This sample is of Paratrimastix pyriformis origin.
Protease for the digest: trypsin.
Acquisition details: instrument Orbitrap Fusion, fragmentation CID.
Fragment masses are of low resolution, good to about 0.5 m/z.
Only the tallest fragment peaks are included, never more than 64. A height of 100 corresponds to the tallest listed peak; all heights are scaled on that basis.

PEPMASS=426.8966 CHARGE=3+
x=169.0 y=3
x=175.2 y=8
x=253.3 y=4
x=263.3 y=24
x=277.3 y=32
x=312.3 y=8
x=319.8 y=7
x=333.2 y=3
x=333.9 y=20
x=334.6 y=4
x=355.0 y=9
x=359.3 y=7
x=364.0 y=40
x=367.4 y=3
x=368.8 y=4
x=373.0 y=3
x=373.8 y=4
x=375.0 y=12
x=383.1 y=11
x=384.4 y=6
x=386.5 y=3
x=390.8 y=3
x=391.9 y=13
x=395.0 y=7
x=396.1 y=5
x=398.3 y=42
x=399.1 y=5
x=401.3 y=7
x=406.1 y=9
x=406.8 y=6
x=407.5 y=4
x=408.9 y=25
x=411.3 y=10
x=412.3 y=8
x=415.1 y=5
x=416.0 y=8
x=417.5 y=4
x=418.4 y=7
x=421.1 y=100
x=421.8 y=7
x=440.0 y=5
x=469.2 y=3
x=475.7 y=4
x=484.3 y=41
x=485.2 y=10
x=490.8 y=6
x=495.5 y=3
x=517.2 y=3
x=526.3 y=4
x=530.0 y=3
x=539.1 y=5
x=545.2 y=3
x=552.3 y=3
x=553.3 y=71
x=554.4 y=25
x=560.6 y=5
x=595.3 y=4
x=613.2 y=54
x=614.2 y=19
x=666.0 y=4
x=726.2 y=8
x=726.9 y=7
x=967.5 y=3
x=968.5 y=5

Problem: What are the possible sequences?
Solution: [TMT6plex]-EGHIETAHR [0.99]

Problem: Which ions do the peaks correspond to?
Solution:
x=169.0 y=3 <?>
x=175.2 y=8 <y1+>
x=253.3 y=4 <?>
x=263.3 y=24 <?>
x=277.3 y=32 <b3++>
x=312.3 y=8 <y2+>
x=319.8 y=7 <?>
x=333.2 y=3 <?>
x=333.9 y=20 <b4++>
x=334.6 y=4 <?>
x=355.0 y=9 <?>
x=359.3 y=7 <b1+>
x=364.0 y=40 <y6++>
x=367.4 y=3 <?>
x=368.8 y=4 <?>
x=373.0 y=3 <?>
x=373.8 y=4 <?>
x=375.0 y=12 <?>
x=383.1 y=11 <y3+>
x=384.4 y=6 <?>
x=386.5 y=3 <?>
x=390.8 y=3 <?>
x=391.9 y=13 <?>
x=395.0 y=7 <?>
x=396.1 y=5 <?>
x=398.3 y=42 <b5++>
x=399.1 y=5 <?>
x=401.3 y=7 <?>
x=406.1 y=9 <?>
x=406.8 y=6 <?>
x=407.5 y=4 <?>
x=408.9 y=25 <?>
x=411.3 y=10 <?>
x=412.3 y=8 <?>
x=415.1 y=5 <?>
x=416.0 y=8 <b2+>
x=417.5 y=4 <?>
x=418.4 y=7 <?>
x=421.1 y=100 <p-H2O+++>
x=421.8 y=7 <?>
x=440.0 y=5 <?>
x=469.2 y=3 <?>
x=475.7 y=4 <?>
x=484.3 y=41 <y4+ or b7++>
x=485.2 y=10 <?>
x=490.8 y=6 <?>
x=495.5 y=3 <?>
x=517.2 y=3 <?>
x=526.3 y=4 <?>
x=530.0 y=3 <?>
x=539.1 y=5 <?>
x=545.2 y=3 <?>
x=552.3 y=3 <?>
x=553.3 y=71 <b3+>
x=554.4 y=25 <b3+ isotope>
x=560.6 y=5 <?>
x=595.3 y=4 <?>
x=613.2 y=54 <y5+>
x=614.2 y=19 <y5+ isotope>
x=666.0 y=4 <?>
x=726.2 y=8 <y6+>
x=726.9 y=7 <?>
x=967.5 y=3 <b7+>
x=968.5 y=5 <?>

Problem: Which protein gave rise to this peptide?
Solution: Phosphatidylinositol 3 (PAPYR_8247, A0ABQ8UB30), residues 2250 to 2258.

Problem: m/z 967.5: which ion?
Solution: The signal at m/z 967.5 corresponds to b7+, namely the first 7 residues (EGHIETA), charge 1+.

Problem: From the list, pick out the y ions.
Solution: y1, y2, y3, y5 and y6.

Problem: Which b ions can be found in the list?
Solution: b1, b2, b3, b4, b5 and b7.